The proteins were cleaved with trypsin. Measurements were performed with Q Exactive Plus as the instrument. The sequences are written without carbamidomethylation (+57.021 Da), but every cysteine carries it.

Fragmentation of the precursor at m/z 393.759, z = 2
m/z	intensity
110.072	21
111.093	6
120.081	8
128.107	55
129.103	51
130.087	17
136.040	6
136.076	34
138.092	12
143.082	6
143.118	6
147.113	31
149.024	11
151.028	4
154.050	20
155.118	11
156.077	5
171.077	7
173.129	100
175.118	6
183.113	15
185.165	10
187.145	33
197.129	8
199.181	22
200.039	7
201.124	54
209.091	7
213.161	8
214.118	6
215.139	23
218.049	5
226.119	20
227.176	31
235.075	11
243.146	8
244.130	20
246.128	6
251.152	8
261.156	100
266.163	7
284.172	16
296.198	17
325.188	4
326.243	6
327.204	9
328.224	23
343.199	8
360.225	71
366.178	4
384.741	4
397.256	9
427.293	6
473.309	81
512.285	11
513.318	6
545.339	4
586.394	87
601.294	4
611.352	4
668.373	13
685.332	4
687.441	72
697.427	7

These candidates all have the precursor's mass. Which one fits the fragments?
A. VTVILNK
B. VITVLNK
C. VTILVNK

C, i.e. VTILVNK. Matched b and y ion counts: 5 for A, 5 for B and 8 for C.

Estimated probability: 0.99
Peak labels: 147.11 y1, 261.16 y2, 360.23 y3, 473.31 y4, 586.39 y5, 687.44 y6, 201.12 b2, 427.29 b4, 129.10 y1-H2O, 130.09 y1-NH3, 243.15 y2-H2O, 244.13 y2-NH3, 343.20 y3-NH3, 183.11 b2-H2O, 296.20 b3-H2O, 173.13 a2, 185.17 internal LV-CO, 187.15 internal TI-CO, 197.13 internal TI-H2O, 199.18 internal IL-CO, 213.16 internal LV, 214.12 internal VN, 215.14 internal TI, 227.18 internal IL, 326.24 internal ILV, 327.20 internal LVN, 328.22 internal TIL